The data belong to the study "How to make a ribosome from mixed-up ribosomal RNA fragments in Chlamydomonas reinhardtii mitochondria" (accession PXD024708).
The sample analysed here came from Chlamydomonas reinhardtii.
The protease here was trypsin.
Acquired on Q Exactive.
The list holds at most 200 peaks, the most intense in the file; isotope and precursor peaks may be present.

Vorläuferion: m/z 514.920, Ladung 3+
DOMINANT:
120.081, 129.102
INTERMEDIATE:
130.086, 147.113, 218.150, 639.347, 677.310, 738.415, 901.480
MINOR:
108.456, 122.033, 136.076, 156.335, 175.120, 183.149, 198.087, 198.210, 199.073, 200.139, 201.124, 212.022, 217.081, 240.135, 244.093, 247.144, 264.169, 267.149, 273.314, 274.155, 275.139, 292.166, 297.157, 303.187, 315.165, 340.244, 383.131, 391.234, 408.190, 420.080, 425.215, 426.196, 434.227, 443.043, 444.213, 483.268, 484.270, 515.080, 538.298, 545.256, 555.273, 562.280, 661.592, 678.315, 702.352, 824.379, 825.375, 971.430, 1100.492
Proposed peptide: KGEKEFFDQSEAK
Est. probability: 0.99
Modifications: none
Chemical formula: C68H103N17O24
Calculated monoisotopic mass: 1541.7362 Da
Protein: Uncharacterized protein (CHLRE_01g011000v5, A8HP90)
Residues: 163-175
Organism: Chlamydomonas reinhardtii
Stretches of unproven order: K1-E3, S10-E11
Peak identities:
  147.113 y1
  218.150 y2
  434.227 y4
  562.280 y5
  677.310 y6
  824.379 y7
  971.430 y8
  1100.492 y9
  315.165 b3
  555.273 b9 2+
  129.102 y1-H2O
  130.086 y1-NH3
  200.139 y2-H2O
  201.124 y2-NH3
  545.256 y5-NH3
  297.157 b3-H2O
  702.352 b6-NH3
  425.215 b7-NH3 2+
  120.081 F immonium
  678.315 y6 M+1
  825.375 y7 M+1